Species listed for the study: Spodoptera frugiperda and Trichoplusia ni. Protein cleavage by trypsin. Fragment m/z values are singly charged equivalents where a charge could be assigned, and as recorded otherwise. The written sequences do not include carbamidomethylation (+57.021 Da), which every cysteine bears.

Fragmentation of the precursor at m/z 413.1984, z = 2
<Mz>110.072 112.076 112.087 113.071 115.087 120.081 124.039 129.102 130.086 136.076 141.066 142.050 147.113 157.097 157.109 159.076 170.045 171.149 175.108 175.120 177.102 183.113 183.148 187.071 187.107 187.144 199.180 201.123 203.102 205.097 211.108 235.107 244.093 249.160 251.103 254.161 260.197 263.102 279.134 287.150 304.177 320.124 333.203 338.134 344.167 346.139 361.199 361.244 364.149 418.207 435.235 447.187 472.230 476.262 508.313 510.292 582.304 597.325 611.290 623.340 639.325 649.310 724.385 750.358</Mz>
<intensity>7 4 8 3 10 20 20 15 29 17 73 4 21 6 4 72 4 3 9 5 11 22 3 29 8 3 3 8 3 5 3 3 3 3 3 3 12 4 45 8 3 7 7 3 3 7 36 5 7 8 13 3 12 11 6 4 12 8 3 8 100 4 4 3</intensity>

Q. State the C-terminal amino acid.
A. Tyrosine, symbol Y.

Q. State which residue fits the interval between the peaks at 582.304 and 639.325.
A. Difference 57.021, in line with glycine (G) (residue mass 57.021).

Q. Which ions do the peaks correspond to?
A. 112.087 [immonium R-NH3] | 120.081 [immonium F] | 136.076 [immonium Y] | 159.076 [a2] | 177.102 [GF-CO internal] | 187.071 [b2] | 205.097 [GF internal] | 244.093 [b3] | 254.161 [RP internal] | 279.134 [y2] | 304.177 [FR internal] | 361.199 [GFR internal] | 418.207 [y3-NH3] | 435.235 [y3] | 582.304 [y4] | 639.325 [y5] | 750.358 [y6-H2O]

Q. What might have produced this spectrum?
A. GEGFRPY 90%